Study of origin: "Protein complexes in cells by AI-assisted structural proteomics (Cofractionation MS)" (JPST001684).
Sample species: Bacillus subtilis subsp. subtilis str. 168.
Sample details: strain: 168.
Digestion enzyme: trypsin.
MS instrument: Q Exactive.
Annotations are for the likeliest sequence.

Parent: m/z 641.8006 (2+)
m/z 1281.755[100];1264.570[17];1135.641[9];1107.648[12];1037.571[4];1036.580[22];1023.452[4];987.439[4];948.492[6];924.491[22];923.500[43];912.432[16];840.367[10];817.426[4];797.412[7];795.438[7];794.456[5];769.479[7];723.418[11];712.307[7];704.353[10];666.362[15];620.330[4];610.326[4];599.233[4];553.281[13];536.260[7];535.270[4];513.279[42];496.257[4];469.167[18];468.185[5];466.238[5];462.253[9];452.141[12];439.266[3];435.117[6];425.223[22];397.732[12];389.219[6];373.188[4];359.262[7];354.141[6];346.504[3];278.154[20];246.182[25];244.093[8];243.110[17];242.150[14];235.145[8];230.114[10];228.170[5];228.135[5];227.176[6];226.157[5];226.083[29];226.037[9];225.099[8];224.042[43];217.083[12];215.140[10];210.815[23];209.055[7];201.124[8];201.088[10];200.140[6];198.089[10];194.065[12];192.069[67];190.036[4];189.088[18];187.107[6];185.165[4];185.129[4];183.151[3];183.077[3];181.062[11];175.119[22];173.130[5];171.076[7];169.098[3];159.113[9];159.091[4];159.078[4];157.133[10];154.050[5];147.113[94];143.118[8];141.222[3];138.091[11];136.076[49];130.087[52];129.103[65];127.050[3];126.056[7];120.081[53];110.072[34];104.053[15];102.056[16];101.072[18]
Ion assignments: y1 147.113 | y2 278.154 | y3 425.223 | y4 553.281 | y5 666.362 | y6 797.412 | y7 912.432 | b2 243.110 | y1-H2O 129.103 | y1-NH3 130.087 | y4-H2O 535.270 | y4-NH3 536.260 | b2-H2O 225.099 | b2-NH3 226.083 | b3-NH3 354.141 | b4-H2O 468.185 | b4-NH3 469.167 | b5-H2O 599.233 | b6-H2O 712.307 | b7-H2O 840.367 | b8-H2O 987.439 | a1 101.072 | int(MLQ) 373.188 | int(LQF) 389.219 | immonium M 104.053 | immonium F 120.081
Call: QNQDMLQFMK
Match confidence: firm
Mods: none; Chemical formula: C54H87N15O17S2; Precursor mass error: +1.6 ppm; Intensity explained: 35%; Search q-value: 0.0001; Precursor neutral mass: 1281.587 Da; Residues whose order the peaks leave open: Q1-N2